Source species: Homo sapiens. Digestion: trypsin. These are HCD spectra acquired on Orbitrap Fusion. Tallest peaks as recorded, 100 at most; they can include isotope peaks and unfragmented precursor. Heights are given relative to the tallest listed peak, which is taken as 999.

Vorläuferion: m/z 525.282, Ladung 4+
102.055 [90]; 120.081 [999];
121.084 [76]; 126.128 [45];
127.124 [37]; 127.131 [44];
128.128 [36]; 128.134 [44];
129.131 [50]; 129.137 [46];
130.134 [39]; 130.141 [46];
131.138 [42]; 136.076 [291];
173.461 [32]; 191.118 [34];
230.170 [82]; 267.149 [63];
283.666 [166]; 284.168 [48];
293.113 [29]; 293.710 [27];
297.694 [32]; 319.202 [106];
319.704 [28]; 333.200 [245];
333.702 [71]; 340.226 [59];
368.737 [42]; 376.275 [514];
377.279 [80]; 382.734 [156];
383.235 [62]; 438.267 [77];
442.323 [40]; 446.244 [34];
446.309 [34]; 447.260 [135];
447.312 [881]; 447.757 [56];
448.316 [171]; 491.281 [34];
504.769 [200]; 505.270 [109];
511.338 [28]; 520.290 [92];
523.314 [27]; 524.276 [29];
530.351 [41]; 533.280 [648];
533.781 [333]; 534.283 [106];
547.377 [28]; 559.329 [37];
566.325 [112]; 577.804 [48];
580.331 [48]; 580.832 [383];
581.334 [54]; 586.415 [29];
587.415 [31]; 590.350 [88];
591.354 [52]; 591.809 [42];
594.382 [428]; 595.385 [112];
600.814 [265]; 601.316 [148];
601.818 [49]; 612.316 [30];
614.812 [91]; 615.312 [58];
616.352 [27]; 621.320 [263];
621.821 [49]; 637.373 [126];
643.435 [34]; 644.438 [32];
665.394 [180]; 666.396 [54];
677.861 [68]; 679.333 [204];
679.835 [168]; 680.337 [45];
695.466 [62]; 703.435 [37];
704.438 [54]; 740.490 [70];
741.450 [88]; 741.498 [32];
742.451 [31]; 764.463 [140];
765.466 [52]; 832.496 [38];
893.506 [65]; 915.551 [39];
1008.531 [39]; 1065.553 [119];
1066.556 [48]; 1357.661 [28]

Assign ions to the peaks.
- 120.081: Imm-F
- 447.312: y2
- 533.280: b8 2+
- 376.275: y1
- 594.382: y3
- 533.781: b8 2+ iso1
- 136.076: Imm-Y
- 333.200: b4 2+
- 679.333: b10 2+
- 504.769: b7 2+
- 665.394: b4
- 448.316: y2 iso1
- 679.835: b10 2+ iso1
- 283.666: b3 2+
- 382.734: b5 2+
- 764.463: b5
- 447.260: b6 2+
- 1065.553: b8
- 595.385: y3 iso1
- 566.325: b3
- 505.270: b7 2+ iso1
- 534.283: b8 2+ iso2
- 614.812: b9 2+
- 102.055: Imm-E
- 741.450: y4
- 230.170: tag ion
- 377.279: y1 iso1
- 438.267: b2
- 121.084: Imm-F iso1
- 333.702: b4 2+ iso1
- 893.506: b6
- 383.235: b5 2+ iso1
- 615.312: b9 2+ iso1
- 666.396: b4 iso1
- 765.466: b5 iso1
- 129.131: reporter ion
- 1066.556: b8 iso1
- 284.168: b3 2+ iso1
- 130.141: reporter ion
- 129.137: reporter ion
- 126.128: reporter ion
- 680.337: b10 2+ iso2
- 128.134: reporter ion
- 127.131: reporter ion
- 131.138: reporter ion
- 130.134: reporter ion
- 1008.531: b7
- 127.124: reporter ion
- 128.128: reporter ion
- 297.694: y3 2+
- 742.451: y4 iso1
- 293.113: internal YE
- 1357.661: b10

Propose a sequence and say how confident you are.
{"(tmt)-AHQVVEDGYEFFAK(tmt)": "high, 99%"}